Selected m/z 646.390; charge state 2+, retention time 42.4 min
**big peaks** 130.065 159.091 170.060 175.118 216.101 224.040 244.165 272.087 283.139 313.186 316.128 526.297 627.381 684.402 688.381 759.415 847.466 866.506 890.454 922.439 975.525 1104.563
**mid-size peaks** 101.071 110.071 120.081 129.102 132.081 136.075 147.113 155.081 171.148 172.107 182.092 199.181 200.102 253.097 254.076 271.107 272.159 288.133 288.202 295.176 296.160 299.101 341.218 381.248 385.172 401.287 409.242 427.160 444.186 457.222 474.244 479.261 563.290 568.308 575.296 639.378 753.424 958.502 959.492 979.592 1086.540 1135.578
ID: QALIINLPGQPK
Certainty: 99%
Mods: none; Elemental formula: C59H102N16O16; Monoisotopic mass: 1290.7660 Da; Bond coverage: 8 of 11; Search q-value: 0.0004; Order not fixed by the main ion series: Q1-A2, P8-Q10
Peak labels: 101.071: a1, 129.102: y1-H2O, 147.113: y1, 172.107: a2, 182.092: b2-H2O, 200.102: b2, 244.165: y2, 283.139: internal PGQ, 295.176: b3-H2O, 296.160: b3-NH3, 313.186: b3, 341.218: internal IIN, 409.242: b4-NH3, 526.297: y5, 639.378: y6, 753.424: y7, 866.506: y8, 979.592: y9
Probably co-isolated: WEQYGPELLR, charge 2, m/z 645.83; its peaks: 175.118: y1, 288.202: y2, 316.128: b2, 401.287: y3, 444.186: b3, 627.381: y5, 684.402: y6, 847.466: y7, 975.525: y8, 1104.563: y9

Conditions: The protease used was trypsin. Note that the instrument was Q Exactive HF.